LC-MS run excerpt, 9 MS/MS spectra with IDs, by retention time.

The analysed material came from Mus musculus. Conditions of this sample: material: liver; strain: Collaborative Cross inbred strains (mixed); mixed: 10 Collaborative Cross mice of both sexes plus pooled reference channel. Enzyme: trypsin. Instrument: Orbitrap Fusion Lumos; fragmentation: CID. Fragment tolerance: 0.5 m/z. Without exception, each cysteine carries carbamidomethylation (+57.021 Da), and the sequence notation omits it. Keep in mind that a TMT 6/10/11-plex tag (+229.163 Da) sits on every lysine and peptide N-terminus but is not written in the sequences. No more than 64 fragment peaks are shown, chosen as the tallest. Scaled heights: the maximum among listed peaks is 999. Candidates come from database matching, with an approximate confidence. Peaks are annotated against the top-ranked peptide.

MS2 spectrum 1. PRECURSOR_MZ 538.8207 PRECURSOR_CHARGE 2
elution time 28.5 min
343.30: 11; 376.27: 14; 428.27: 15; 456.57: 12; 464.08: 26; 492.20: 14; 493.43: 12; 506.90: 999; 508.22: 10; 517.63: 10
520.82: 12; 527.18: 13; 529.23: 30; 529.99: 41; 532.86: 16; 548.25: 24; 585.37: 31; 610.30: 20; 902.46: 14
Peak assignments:
m/z 585.37: b3
m/z 529.99: precursor-H2O 2+
Match: LLEM[Oxidation]GLR - 90%

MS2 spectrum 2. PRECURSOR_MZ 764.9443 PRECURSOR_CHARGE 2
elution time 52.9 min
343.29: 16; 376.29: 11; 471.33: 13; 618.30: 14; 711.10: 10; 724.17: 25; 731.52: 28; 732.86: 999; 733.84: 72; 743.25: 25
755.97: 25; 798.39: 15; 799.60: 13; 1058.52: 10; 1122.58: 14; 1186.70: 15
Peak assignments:
m/z 376.29: y1
m/z 343.29: b1
m/z 471.33: b2
m/z 731.52: b4
m/z 755.97: precursor-H2O 2+
Match: IQFLSM[Oxidation]STK - 90%

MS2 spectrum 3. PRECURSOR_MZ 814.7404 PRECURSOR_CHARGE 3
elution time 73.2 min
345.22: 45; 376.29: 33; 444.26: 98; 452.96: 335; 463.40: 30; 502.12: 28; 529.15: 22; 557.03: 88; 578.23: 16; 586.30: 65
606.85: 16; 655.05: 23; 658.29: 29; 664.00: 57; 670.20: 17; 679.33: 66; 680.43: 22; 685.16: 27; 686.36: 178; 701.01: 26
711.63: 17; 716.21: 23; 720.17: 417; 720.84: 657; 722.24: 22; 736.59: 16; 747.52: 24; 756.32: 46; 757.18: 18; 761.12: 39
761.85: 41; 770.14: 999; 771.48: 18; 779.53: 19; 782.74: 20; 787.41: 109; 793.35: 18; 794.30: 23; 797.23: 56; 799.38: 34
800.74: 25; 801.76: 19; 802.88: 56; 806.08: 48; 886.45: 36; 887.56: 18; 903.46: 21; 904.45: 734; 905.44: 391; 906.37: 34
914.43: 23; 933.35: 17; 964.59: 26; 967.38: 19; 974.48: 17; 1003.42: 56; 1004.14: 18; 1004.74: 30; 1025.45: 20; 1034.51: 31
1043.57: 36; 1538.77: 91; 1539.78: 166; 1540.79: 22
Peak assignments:
m/z 376.29: y1
m/z 463.40: y2
m/z 679.33: y4
m/z 904.45: y6
m/z 452.96: y6 2+
m/z 1003.42: y7
m/z 664.00: b9 2+
m/z 720.17: b10 2+
m/z 1538.77: b11
m/z 770.14: b11 2+
m/z 886.45: y6-H2O
m/z 680.43: y4 iso1
m/z 887.56: y6-H2O iso1
m/z 905.44: y6 iso1
Match: MACEDQFTNLVPQTDSK - 99%

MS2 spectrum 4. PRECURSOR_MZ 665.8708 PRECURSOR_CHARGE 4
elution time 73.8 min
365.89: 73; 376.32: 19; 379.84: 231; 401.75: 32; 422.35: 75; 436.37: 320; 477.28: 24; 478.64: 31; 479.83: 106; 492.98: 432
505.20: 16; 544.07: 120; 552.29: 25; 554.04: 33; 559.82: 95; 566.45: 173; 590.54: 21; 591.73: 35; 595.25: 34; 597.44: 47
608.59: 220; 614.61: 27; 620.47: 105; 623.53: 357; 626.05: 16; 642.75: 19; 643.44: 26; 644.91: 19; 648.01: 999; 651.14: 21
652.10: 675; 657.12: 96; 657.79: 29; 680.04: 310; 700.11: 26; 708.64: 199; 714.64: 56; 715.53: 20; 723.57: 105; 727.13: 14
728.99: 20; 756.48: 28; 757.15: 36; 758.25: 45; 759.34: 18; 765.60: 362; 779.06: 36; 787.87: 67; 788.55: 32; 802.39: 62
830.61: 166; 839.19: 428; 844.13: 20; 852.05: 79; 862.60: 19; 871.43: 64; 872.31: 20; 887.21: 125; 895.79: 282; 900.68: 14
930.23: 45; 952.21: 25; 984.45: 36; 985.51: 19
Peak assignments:
m/z 477.28: y2
m/z 590.54: y3
m/z 802.39: y5
m/z 479.83: y6 2+
m/z 544.07: y7 2+
m/z 608.59: y8 2+
m/z 652.10: y9 2+
m/z 708.64: y10 2+
m/z 765.60: y11 2+
m/z 839.19: y12 2+
m/z 559.82: y12 3+
m/z 895.79: y13 2+
m/z 952.21: y14 2+
m/z 595.25: b4
m/z 758.25: b5
m/z 379.84: b5 2+
m/z 871.43: b6
m/z 436.37: b6 2+
m/z 984.45: b7
m/z 492.98: b7 2+
m/z 566.45: b8 2+
m/z 623.53: b9 2+
m/z 680.04: b10 2+
m/z 723.57: b11 2+
m/z 787.87: b12 2+
m/z 852.05: b13 2+
m/z 930.23: b14 2+
m/z 620.47: b14 3+
m/z 759.34: b5 iso1
m/z 872.31: b6 iso1
m/z 985.51: b7 iso1
Match: HGGNYLLFNLSEQRPDITK - 99%

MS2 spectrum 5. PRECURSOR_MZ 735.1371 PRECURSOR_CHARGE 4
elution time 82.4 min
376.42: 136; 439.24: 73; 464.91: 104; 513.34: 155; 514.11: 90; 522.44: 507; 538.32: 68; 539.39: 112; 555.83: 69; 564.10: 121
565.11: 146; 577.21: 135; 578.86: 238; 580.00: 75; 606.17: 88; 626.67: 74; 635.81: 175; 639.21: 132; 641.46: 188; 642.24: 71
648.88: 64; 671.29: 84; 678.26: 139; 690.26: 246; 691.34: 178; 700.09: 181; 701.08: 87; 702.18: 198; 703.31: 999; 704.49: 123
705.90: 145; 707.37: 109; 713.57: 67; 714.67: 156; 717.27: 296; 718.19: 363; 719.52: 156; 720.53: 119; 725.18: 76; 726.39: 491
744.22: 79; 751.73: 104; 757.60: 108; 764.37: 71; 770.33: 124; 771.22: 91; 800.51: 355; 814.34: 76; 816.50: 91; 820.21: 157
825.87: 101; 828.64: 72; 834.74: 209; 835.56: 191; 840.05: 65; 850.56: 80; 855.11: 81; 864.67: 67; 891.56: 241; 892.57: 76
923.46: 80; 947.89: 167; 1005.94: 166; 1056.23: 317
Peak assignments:
m/z 376.42: y1
m/z 539.39: y2
m/z 641.46: y8 2+
m/z 705.90: y9 2+
m/z 770.33: y10 2+
m/z 891.56: y12 2+
m/z 947.89: y13 2+
m/z 1056.23: y15 2+
m/z 577.21: b3
m/z 690.26: b4
m/z 464.91: b6 2+
m/z 522.44: b7 2+
m/z 578.86: b8 2+
m/z 700.09: b10 2+
m/z 764.37: b11 2+
m/z 864.67: b13 2+
m/z 800.51: b18 3+
Match: YLALHTDLLEEEARQEEEYK - 99%

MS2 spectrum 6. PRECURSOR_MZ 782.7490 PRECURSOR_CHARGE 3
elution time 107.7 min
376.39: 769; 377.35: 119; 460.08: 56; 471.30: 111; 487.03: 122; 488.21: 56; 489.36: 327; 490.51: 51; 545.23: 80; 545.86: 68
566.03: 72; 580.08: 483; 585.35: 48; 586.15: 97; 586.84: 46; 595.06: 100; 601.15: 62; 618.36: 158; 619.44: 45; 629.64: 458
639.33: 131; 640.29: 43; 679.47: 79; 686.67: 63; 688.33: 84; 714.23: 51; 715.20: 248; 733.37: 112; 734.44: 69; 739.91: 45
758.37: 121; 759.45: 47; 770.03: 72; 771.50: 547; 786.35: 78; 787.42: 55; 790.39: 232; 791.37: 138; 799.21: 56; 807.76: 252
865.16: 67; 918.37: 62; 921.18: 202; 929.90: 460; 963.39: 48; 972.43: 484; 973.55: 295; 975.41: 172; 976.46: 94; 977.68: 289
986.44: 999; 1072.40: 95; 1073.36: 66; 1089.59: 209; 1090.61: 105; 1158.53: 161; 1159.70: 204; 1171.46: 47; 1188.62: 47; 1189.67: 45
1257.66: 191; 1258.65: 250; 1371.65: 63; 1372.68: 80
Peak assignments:
m/z 376.39: y1
m/z 489.36: y2
m/z 618.36: y3
m/z 733.37: y4
m/z 790.39: y5
m/z 918.37: y6
m/z 975.41: y7
m/z 1089.59: y8
m/z 545.23: y8 2+
m/z 1188.62: y9
m/z 595.06: y9 2+
m/z 688.33: y10 2+
m/z 639.33: b5
m/z 786.35: b6
m/z 972.43: b7
m/z 1158.53: b8
m/z 580.08: b8 2+
m/z 1257.66: b9
m/z 629.64: b9 2+
m/z 1371.65: b10
m/z 807.76: b13 2+
m/z 929.90: b15 2+
m/z 986.44: b16 2+
m/z 770.03: b12-H2O 2+
m/z 758.37: a6
m/z 471.30: b3 or y2-H2O
m/z 377.35: y1 iso1
m/z 490.51: y2 iso1
m/z 619.44: y3 iso1
m/z 640.29: b5 iso1
m/z 734.44: y4 iso1
m/z 791.37: y5 iso1
m/z 973.55: b7 iso1
m/z 976.46: y7 iso1
m/z 1090.61: y8 iso1
Match: GPSPAFWWVNGQGDEIK - 99%

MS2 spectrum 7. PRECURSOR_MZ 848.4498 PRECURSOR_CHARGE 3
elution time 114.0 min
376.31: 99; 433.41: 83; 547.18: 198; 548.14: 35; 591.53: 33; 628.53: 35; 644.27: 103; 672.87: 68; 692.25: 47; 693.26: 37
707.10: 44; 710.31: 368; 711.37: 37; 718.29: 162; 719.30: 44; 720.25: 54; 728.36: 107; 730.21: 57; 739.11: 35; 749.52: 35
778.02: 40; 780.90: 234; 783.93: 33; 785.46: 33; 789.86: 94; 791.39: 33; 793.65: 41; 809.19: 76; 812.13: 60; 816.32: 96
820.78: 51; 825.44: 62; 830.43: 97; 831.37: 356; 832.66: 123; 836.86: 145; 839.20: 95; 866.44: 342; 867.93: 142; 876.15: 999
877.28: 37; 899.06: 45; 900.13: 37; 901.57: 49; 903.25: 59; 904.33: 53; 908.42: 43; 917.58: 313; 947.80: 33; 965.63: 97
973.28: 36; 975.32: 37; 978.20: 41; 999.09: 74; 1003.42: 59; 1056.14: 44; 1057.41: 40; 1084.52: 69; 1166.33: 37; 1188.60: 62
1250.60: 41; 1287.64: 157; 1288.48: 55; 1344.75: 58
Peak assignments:
m/z 376.31: y1
m/z 433.41: y2
m/z 547.18: y3
m/z 710.31: y4
m/z 866.44: y6
m/z 965.63: y7
m/z 718.29: b4
m/z 831.37: b5
m/z 1057.41: b7
m/z 1188.60: b8
m/z 1287.64: b9
m/z 644.27: b9 2+
m/z 1344.75: b10
m/z 672.87: b10 2+
m/z 789.86: b12 2+
m/z 839.20: b13 2+
m/z 867.93: b14 2+
m/z 917.58: b15 2+
m/z 999.09: b16 2+
m/z 1056.14: b17 2+
m/z 1084.52: b18 2+
m/z 791.39: y5-H2O
m/z 780.90: b12-H2O 2+
m/z 830.43: b13-H2O 2+
m/z 548.14: y3 iso1
m/z 711.37: y4 iso1
m/z 719.30: b4 iso1
m/z 1288.48: b9 iso1
Match: DM[Oxidation]IILPEMVGSM[Oxidation]VGVYNGK - 99%

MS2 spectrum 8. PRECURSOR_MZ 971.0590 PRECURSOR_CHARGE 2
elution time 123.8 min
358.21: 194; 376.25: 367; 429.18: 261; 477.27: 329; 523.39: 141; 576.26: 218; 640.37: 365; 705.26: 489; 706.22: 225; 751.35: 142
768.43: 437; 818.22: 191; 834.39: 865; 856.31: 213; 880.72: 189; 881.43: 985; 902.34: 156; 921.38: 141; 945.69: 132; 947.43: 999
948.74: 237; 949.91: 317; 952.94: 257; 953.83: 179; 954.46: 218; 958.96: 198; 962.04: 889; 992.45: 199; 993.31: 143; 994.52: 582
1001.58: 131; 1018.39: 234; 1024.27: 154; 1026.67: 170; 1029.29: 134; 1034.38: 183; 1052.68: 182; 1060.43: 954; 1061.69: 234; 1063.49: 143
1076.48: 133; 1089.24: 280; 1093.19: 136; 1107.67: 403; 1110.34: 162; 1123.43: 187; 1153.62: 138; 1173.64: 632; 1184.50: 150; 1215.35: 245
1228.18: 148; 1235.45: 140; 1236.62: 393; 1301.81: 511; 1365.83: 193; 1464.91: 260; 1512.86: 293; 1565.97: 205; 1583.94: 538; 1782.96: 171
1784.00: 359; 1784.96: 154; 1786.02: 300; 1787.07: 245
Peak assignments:
m/z 376.25: y1
m/z 477.27: y2
m/z 640.37: y3
m/z 768.43: y4
m/z 881.43: y5
m/z 994.52: y6
m/z 1107.67: y7
m/z 1236.62: y8
m/z 1365.83: y9
m/z 1512.86: y10
m/z 1583.94: y11
m/z 358.21: b1
m/z 429.18: b2
m/z 576.26: b3
m/z 705.26: b4
m/z 834.39: b5
m/z 947.43: b6
m/z 1060.43: b7
m/z 1173.64: b8
m/z 1301.81: b9
m/z 1464.91: b10
m/z 751.35: y4-NH3
m/z 962.04: precursor-H2O 2+
m/z 706.22: b4 iso1
Match: QAFEEIILQYTK - 99%

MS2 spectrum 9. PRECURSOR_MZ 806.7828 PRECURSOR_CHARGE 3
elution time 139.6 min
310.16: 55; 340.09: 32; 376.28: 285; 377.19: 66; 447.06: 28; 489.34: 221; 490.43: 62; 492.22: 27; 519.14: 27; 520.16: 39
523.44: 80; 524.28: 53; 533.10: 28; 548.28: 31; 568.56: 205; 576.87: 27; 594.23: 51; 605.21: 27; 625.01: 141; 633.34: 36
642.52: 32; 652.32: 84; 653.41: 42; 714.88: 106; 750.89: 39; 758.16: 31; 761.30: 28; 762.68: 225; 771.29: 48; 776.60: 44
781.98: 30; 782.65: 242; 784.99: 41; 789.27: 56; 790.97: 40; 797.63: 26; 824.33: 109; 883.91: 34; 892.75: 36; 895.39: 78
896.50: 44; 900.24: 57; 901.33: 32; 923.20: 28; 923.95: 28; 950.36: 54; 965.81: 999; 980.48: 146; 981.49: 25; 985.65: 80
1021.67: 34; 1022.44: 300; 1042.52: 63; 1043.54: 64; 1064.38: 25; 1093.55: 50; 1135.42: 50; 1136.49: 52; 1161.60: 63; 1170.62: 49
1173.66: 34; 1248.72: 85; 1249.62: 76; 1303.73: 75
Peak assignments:
m/z 376.28: y1
m/z 489.34: y2
m/z 652.32: y3
m/z 895.39: y5
m/z 1042.52: y6
m/z 1170.62: y7
m/z 642.52: y8 2+
m/z 568.56: b8 2+
m/z 1248.72: b9
m/z 625.01: b9 2+
m/z 762.68: b11 2+
m/z 883.91: b13 2+
m/z 965.81: b14 2+
m/z 1022.44: b15 2+
m/z 377.19: y1 iso1
m/z 490.43: y2 iso1
m/z 896.50: y5 iso1
m/z 1249.62: b9 iso1
Match: LSQLETYAIQFDQYIK - 99%